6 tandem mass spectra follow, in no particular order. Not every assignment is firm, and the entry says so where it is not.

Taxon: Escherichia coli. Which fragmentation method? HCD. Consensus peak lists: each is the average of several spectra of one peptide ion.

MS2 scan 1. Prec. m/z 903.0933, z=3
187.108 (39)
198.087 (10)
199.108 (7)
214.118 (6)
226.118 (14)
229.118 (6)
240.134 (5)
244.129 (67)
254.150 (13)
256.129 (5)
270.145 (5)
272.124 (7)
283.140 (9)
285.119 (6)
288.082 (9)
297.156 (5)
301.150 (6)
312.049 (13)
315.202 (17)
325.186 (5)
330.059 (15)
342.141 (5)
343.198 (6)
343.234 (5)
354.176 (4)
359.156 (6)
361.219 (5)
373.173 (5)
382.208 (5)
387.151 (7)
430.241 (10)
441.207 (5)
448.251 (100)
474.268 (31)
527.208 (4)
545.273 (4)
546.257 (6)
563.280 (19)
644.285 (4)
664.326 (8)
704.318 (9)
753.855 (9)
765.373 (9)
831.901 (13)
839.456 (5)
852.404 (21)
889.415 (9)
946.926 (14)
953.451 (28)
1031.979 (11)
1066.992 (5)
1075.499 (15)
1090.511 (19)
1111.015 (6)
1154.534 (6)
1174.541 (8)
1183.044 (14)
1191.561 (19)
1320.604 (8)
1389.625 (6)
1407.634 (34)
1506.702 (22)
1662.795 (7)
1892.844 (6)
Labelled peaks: 187.108 b2, 214.118 GVG internal, 226.118 b3-H2O, 229.118 ID internal, 244.129 b3, 272.124 DGV internal, 288.082 DDG internal, 301.150 GVGS internal, 315.202 a4, 325.186 b4-H2O, 343.198 b4, 361.219 y3, 373.173 SGID internal, 382.208 b5-H2O, 387.151 DDGV internal, 430.241 y4-H2O, 448.251 y4, 545.273 y5-H2O, 546.257 y5-NH3, 563.280 y5, 664.326 y6, 704.318 y13++, 753.855 y14++, 765.373 y7, 831.901 y16++, 852.404 y8, 889.415 y17++, 946.926 y18++, 953.451 y9, 1031.979 y20++, 1075.499 y21++, 1090.511 y10, 1111.015 y22++, 1154.534 y23++, 1174.541 y11-NH3, 1183.044 y24++, 1191.561 y11, 1320.604 y12, 1389.625 y13-H2O, 1407.634 y13, 1506.702 y14, 1662.795 y16, 1892.844 y18
Ranking: {"SVGVGSASGIDDGVVSETHTSTTN[Deamidated]SSVR": 0.99}
Modified residues: deamidation on N24

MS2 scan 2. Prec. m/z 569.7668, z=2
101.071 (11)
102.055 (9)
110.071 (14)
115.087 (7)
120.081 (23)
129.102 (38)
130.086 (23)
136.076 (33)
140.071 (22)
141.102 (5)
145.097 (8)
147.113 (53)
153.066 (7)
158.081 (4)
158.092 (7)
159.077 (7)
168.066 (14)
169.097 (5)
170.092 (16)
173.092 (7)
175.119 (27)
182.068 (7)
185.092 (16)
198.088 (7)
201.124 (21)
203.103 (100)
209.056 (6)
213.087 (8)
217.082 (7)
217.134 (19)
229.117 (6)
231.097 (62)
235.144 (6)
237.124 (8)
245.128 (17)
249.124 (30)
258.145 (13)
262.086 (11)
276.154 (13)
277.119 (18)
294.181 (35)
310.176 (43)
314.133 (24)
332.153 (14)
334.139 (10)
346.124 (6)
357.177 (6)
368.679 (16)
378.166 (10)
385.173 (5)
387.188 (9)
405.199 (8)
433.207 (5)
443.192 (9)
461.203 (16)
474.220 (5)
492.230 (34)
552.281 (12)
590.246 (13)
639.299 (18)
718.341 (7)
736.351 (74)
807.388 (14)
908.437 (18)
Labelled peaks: 102.055 imm. E, 120.081 imm. F, 129.102 y1-H2O, 130.086 y1-NH3, 141.102 AP-CO internal, 145.097 TA-CO internal, 147.113 y1, 169.097 AP internal, 173.092 TA internal, 203.103 a2, 213.087 b2-H2O, 217.082 SE internal, 217.134 PF-CO internal, 231.097 b2, 245.128 PF internal, 258.145 y2-H2O, 276.154 y2, 314.133 b3-H2O, 346.124 SEE internal, 368.679 y6++, 385.173 b4-H2O, 387.188 y3-H2O, 405.199 y3, 461.203 PFSE internal, 474.220 y4-H2O, 492.230 y4, 590.246 PFSEE internal, 639.299 y5, 718.341 y6-H2O, 736.351 y6, 807.388 y7, 908.437 y8
Ranking: {"TETAPFSEEK": 0.99}
Modified residues: none

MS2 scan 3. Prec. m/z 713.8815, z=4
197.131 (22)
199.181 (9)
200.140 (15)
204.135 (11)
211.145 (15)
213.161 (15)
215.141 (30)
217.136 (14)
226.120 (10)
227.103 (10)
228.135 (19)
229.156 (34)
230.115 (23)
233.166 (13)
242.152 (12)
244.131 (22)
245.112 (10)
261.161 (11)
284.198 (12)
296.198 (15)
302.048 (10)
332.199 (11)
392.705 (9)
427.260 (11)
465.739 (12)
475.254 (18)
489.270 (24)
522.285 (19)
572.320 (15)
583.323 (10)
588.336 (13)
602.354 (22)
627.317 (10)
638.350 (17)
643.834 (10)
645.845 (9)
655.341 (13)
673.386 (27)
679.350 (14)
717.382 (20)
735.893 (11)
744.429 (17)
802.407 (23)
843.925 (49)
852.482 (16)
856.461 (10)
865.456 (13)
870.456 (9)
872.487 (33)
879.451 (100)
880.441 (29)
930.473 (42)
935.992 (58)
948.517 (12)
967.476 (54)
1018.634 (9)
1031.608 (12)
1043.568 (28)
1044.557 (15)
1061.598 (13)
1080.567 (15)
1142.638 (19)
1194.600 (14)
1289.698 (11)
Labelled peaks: 332.199 FIA internal, 392.705 b7-H2O++, 465.739 b8++, 475.254 y4, 522.285 b9++, 572.320 b5, 588.336 y5, 645.845 y11-H2O++, 655.341 b6-H2O, 673.386 b6, 717.382 y6, 802.407 b7, 880.441 y7, 930.473 b8, 967.476 y8, 1043.568 b9, 1044.557 b9 iso1, 1080.567 y9, 1142.638 b10, 1289.698 b11
Ranking: {"TRVTNTEQLVFIAALN[Deamidated]ISYELAQEK": 0.99}
Modified residues: deamidation on N16

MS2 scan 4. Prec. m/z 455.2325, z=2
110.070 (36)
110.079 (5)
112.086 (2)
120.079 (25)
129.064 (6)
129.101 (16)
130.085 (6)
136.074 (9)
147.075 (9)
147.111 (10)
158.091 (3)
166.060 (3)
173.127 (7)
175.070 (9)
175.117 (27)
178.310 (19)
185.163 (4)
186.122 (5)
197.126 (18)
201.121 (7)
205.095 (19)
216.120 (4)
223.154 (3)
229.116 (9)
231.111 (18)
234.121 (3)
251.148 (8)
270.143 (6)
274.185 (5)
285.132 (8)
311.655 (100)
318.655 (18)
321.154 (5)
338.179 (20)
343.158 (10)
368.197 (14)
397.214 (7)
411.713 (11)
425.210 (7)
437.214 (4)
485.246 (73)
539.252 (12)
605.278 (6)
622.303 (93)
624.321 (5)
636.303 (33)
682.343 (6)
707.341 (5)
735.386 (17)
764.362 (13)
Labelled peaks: 110.070 imm. H, 112.086 imm. R-NH3, 120.079 imm. F, 136.074 imm. Y, 147.075 a2, 158.091 y1-NH3, 173.127 SI-CO internal, 175.070 b2, 175.117 y1, 201.121 SI internal, 223.154 IH-CO internal, 251.148 IH internal, 270.143 b3-H2O, 285.132 HF internal, 311.655 y4++, 321.154 y2-NH3, 338.179 y2, 368.197 y5++, 397.214 a4, 411.713 y6++, 425.210 b4, 485.246 y3, 605.278 y4-NH3, 622.303 y4, 735.386 y5
Ranking: {"SSIHFYR": 0.99}
Modified residues: none

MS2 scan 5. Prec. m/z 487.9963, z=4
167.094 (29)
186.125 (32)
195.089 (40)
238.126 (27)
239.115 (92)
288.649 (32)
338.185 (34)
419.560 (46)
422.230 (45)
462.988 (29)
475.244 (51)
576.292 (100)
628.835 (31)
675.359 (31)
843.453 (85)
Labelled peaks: 186.125 GK internal, 238.126 y3++, 239.115 b2, 288.649 y4++, 338.185 y2, 419.560 y11+++, 422.230 y7++, 475.244 y3, 576.292 y4, 628.835 y11++, 675.359 y5, 843.453 y7
Ranking: {"THM[Oxidation]AVHPMGKPAVTHYR": 0.80, "THMAVHPM[Oxidation]GKPAVTHYR": 0.10}
Localization is not certain.

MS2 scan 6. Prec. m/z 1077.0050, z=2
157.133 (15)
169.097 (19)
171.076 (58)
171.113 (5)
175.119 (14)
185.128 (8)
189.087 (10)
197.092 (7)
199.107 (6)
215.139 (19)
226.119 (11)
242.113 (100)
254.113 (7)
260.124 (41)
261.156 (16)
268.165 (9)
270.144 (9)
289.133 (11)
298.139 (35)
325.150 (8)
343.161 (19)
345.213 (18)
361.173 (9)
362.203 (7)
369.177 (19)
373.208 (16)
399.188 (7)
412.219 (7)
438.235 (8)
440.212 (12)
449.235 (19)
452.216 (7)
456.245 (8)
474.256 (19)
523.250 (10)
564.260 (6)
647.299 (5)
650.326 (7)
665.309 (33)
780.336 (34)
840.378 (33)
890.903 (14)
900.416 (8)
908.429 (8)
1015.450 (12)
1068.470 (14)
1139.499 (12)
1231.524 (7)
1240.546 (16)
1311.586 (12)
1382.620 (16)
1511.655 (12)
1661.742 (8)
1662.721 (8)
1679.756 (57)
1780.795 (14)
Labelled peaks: 157.133 AI-CO internal, 169.097 PA internal, 171.076 b2-H2O, 171.113 TP-CO internal, 185.128 AI internal, 189.087 b2, 199.107 TP internal, 215.139 IT internal, 242.113 b3-H2O, 260.124 b3, 261.156 y2, 270.144 TPA internal, 289.133 C[Carbamidomethyl]K internal, 298.139 PAE internal, 343.161 AEAA internal, 345.213 a4, 362.203 y3, 369.177 PAEA internal, 373.208 b4, 399.188 TPAE internal, 440.212 PAEAA internal, 449.235 y4, 456.245 b5-H2O, 474.256 b5, 564.260 y5, 647.299 y6-H2O, 665.309 y6, 780.336 y7, 840.378 y16++, 890.903 y17++, 908.429 y8, 1068.470 y9, 1139.499 y10, 1240.546 y11, 1311.586 y12, 1382.620 y13, 1511.655 y14, 1661.742 y16-H2O, 1662.721 y16-NH3, 1679.756 y16, 1780.795 y17
Ranking: {"STAITPAEAATAC[Carbamidomethyl]KN[Deamidated]TDSTNK": 0.99}
Modified residues: carbamidomethylation on C13 and deamidation on N15